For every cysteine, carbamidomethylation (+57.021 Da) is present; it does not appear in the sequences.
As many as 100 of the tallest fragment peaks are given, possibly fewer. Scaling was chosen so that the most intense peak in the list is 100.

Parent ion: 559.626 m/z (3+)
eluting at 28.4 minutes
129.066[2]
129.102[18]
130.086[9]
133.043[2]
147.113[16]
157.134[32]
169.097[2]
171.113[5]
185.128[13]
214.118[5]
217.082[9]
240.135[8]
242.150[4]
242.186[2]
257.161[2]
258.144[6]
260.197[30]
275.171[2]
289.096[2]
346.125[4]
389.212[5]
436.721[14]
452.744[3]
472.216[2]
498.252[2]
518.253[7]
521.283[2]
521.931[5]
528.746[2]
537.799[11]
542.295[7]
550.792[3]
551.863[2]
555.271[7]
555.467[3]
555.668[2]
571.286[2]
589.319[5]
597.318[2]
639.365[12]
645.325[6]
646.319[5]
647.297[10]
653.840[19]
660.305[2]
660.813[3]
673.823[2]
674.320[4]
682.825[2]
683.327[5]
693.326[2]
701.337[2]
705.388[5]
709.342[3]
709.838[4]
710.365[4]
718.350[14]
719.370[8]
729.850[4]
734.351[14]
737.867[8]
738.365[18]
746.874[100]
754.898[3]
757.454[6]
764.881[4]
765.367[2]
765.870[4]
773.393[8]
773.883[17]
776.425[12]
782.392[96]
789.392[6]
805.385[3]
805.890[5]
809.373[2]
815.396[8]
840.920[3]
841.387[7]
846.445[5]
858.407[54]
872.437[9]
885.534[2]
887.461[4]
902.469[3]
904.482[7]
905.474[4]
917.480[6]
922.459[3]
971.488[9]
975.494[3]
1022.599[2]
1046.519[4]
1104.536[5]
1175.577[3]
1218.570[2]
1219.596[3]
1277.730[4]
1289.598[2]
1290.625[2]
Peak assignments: 147.113 -> y1+, 275.171 -> y2+, 389.212 -> y3+, 518.253 -> y4+, 647.297 -> y5+, 922.459 -> y7+, 589.319 -> y9++, 653.840 -> y10++, 718.350 -> y11++, 746.874 -> y12++, 498.252 -> y12+++, 782.392 -> y13++, 521.931 -> y13+++, 185.128 -> b2+, 242.150 -> b3+, 902.469 -> b8+, 765.870 -> b13++, 129.102 -> y1-H2O+, 130.086 -> y1-NH3+, 257.161 -> y2-H2O+, 258.144 -> y2-NH3+, 645.325 -> y10-NH3++, 709.838 -> y11-NH3++, 737.867 -> y12-H2O++, 773.393 -> y13-H2O++, 773.883 -> y13-NH3++, 157.134 -> a2+, 129.066 -> AG internal, 472.216 -> GEER internal
First choice: LAGEERVFKEENQK
Estimated confidence: 0.99
Calculated mass: 1675.8529 Da
Source protein: Bcl-2-associated transcription factor 1 (BCLAF1, Q9NYF8)
Protein positions: 668-681
Species: Homo sapiens

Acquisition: This sample is of Homo sapiens origin. Enzyme used for proteolysis: trypsin. MS/MS fragmentation: HCD.